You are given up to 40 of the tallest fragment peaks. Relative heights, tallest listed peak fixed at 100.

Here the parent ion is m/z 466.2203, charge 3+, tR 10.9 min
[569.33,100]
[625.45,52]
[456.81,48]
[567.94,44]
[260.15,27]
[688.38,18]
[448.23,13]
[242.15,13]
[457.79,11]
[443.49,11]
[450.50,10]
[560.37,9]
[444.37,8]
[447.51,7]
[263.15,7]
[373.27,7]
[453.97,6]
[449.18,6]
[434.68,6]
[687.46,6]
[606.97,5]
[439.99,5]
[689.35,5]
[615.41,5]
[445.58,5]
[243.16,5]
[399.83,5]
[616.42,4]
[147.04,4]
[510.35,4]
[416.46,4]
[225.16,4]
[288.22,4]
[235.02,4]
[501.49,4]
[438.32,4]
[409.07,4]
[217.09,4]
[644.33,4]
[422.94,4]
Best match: FDDEHIQHDIK
Assignment confidence: high, 99%
Modified residues: none
Calculated monoisotopic mass: 1395.6419 Da
Mass error: -2.0 ppm
Matched intensity: 56%
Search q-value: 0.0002
From protein: Heat shock 70 kDa protein, mitochondrial, putative (Tb06.4F7.750, Q585X3)
Protein's organism: Trypanosoma brucei
Ion assignments: 147.04 y1 +K | 260.15 y2 +I | 510.35 y8²⁺ | 567.94 y9²⁺ +D | 625.45 y10²⁺ +D | 263.15 b2 +FD | 644.33 b5 +DEH | 443.49 b7²⁺ +IQ | 569.33 b9²⁺ +HD | 242.15 y2-H2O | 560.37 b9-H2O²⁺ | 235.02 a2

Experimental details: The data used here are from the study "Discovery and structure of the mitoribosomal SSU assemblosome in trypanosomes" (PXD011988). Taxon: Trypanosoma brucei brucei TREU927. The sample: strain: TREU927; material: affinity-purified mitoribosomal small subunit assembly intermediate. For digestion, trypsin was used. The mass spectrometer was LTQ Orbitrap Elite. Fragment tolerance: 0.5 m/z.